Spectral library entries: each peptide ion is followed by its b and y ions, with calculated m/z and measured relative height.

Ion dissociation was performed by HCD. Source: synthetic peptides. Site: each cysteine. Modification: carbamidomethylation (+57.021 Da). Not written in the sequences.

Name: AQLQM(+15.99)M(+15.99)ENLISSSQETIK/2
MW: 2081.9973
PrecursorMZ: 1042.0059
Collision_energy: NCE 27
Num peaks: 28
147.113 7 y1
200.103 30 b2
260.197 3 y2
313.187 11 b3
361.245 15 y3
441.246 7 b4
490.287 9 y4
588.281 10 b5
618.346 3 y5
705.378 14 y6
735.316 3 b6
792.410 21 y7
821.887 10 y14(2+)
864.359 3 b7
879.442 100 y8
885.916 17 y15(2+)
942.458 25 y16(2+)
978.402 5 b8
992.526 42 y9
1091.486 15 b9
1105.610 16 y10
1204.570 15 b10
1219.653 19 y11
1348.695 16 y12
1495.731 15 y13
1642.766 18 y14
1770.825 3 y15
1883.909 2 y16

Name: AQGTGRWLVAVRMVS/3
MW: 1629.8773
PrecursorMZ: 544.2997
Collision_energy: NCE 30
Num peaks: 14
106.050 22 y1
200.103 32 b2
205.118 23 y2
257.124 3 b3
591.328 10 y5
637.364 4 y11(2+)
648.370 26 b12(2+)
662.365 28 y6
687.887 8 y12(2+)
713.890 11 b13(2+)
716.398 100 y13(2+)
761.434 18 y7
763.425 9 b14(2+)
874.518 2 y8

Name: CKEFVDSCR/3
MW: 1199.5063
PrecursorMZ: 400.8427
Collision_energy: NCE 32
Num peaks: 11
175.119 40 y1
211.594 2 y3(2+)
289.133 13 b2
335.150 13 y2
392.176 3 y6(2+)
418.175 22 b3
422.182 65 y3
537.209 100 y4
565.244 27 b4
636.277 5 y5
664.312 2 b5

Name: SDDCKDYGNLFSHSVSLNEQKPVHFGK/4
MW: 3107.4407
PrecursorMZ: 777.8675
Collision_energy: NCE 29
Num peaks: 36
147.113 14 y1
203.066 9 b2
204.134 23 y2
318.093 10 b3
342.695 5 y6(2+)
351.203 28 y3
406.742 6 y7(2+)
470.772 7 y8(2+)
478.124 9 b4
488.262 18 y4
528.190 10 b9(2+)
569.637 16 y15(3+)
584.732 15 b10(2+)
598.648 13 y16(3+)
647.671 9 y17(3+)
684.383 100 y6
692.373 11 y12(2+)
723.380 8 y19(3+)
741.907 9 y13(2+)
785.423 43 y14(2+)
796.741 9 y21(3+)
812.478 20 y7
835.084 18 y22(3+)
853.952 24 y15(2+)
863.362 9 b15(2+)
877.782 8 y23(3+)
897.468 33 y16(2+)
906.878 10 b16(2+)
920.089 12 b24(3+)
963.420 14 b17(2+)
971.003 20 y17(2+)
1020.442 13 b18(2+)
1055.373 17 b9
1084.963 8 b19(2+)
1148.992 15 b20(2+)
1168.458 8 b10

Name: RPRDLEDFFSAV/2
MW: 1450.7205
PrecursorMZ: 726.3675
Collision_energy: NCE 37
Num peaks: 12
118.086 5 y1
189.123 6 y2
254.161 5 b2
384.212 9 b6(2+)
441.725 100 b7(2+)
515.259 12 b8(2+)
525.289 9 b4
588.793 13 b9(2+)
632.309 12 b10(2+)
667.828 6 b11(2+)
882.443 4 b7
1295.627 4 y11

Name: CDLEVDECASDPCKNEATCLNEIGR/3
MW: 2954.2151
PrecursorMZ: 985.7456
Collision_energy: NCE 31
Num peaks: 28
175.119 8 y1
232.140 14 y2
276.065 100 b2
345.224 11 y3
389.149 65 b3
474.267 6 y4
518.192 38 b4
588.310 10 y5
617.260 7 b5
701.394 9 y6
732.287 6 b6
782.864 5 y13(2+)
831.390 43 y14(2+)
861.425 16 y7
888.904 8 y15(2+)
932.420 9 y16(2+)
962.472 28 y8
967.938 6 y17(2+)
1033.510 24 y9
1047.954 9 y18(2+)
1112.475 9 y19(2+)
1162.552 14 y10
1169.989 25 y20(2+)
1219.523 13 y21(2+)
1276.595 21 y11
1284.044 11 y22(2+)
1404.690 6 y12
1661.773 17 y14

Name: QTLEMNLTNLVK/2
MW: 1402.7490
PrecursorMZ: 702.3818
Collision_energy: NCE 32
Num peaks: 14
147.113 100 y1
230.114 68 b2
246.181 51 y2
343.198 13 b3
359.265 16 y3
473.308 32 y4
574.356 51 y5
638.352 11 y11(2+)
687.440 23 y6
801.483 61 y7
932.523 52 y8
1061.566 47 y9
1174.650 40 y10
1275.698 12 y11

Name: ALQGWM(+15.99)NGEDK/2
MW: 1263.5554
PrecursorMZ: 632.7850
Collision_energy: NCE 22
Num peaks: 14
147.113 10 y1
185.128 23 b2
262.140 11 y2
313.187 27 b3
370.208 6 b4
448.204 4 y4
540.724 100 y9(2+)
556.288 4 b5
562.247 9 y5
597.266 13 y10(2+)
709.282 16 y6
895.361 12 y7
952.383 75 y8
1080.442 19 y9

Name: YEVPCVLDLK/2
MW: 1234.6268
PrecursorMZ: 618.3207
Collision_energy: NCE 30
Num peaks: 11
147.113 12 y1
260.197 16 y2
293.113 100 b2
375.224 5 y3
392.182 5 b3
422.733 23 y7(2+)
472.268 5 y8(2+)
587.376 3 y5
747.407 4 y6
844.460 97 y7
943.528 23 y8

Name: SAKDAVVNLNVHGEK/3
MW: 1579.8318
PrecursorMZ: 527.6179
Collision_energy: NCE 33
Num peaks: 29
147.113 40 y1
159.076 24 b2
235.622 3 y4(2+)
276.155 7 y2
285.156 4 y5(2+)
286.656 4 b6(2+)
287.171 7 b3
333.177 33 y3
342.177 8 y6(2+)
393.211 5 b8(2+)
398.719 11 y7(2+)
402.198 20 b4
455.741 14 y8(2+)
470.236 56 y4
473.235 33 b5
505.275 14 y9(2+)
506.775 6 b10(2+)
554.809 4 y10(2+)
569.304 32 y5
572.304 100 b6
590.328 11 y11(2+)
647.841 12 y12(2+)
671.372 33 b7
683.347 68 y6
711.889 12 y13(2+)
785.415 28 b8
796.431 31 y7
910.474 46 y8
1009.543 12 y9

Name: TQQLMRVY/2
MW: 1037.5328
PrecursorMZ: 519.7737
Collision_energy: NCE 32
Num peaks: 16
182.081 9 y1
230.114 37 b2
281.150 3 y2
341.191 1 y5(2+)
358.172 8 b3
379.703 4 b6(2+)
405.221 1 y6(2+)
437.251 12 y3
469.250 1 y7(2+)
471.256 2 b4
568.291 29 y4
681.375 42 y5
758.398 4 b6
809.434 100 y6
857.466 2 b7
937.492 2 y7

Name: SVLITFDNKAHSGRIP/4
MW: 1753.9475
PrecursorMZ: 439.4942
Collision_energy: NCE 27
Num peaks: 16
116.071 5 y1
187.108 17 b2
413.276 7 b4
433.254 4 y8(2+)
442.277 4 y4
448.234 22 y12(3+)
485.928 4 y13(3+)
490.275 12 y9(2+)
523.623 10 y14(3+)
529.309 10 y5
547.789 19 y10(2+)
621.323 29 y11(2+)
666.368 8 y6
671.847 100 y12(2+)
728.389 8 y13(2+)
737.405 8 y7

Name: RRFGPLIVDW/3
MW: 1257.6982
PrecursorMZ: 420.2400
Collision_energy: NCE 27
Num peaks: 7
205.097 26 y1
320.124 7 y2
364.222 8 b6(2+)
420.764 27 b7(2+)
470.298 16 b8(2+)
527.811 100 b9(2+)
840.520 2 b7

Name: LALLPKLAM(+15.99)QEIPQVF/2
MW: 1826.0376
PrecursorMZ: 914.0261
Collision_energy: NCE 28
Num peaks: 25
166.086 2 y1
185.128 4 b2
265.155 3 y2
298.213 17 b3
393.213 2 y3
411.297 7 b4
490.266 100 y4
508.349 1 b5
548.333 2 b10(2+)
603.350 3 y5
612.855 15 b11(2+)
636.444 1 b6
669.397 3 b12(2+)
708.881 1 y12(2+)
717.923 1 b13(2+)
749.528 3 b7
781.952 1 b14(2+)
820.565 3 b8
831.487 5 b15(2+)
967.601 2 b9
1095.659 2 b10
1224.702 11 b11
1337.786 58 b12
1416.755 4 y12
1562.897 1 b14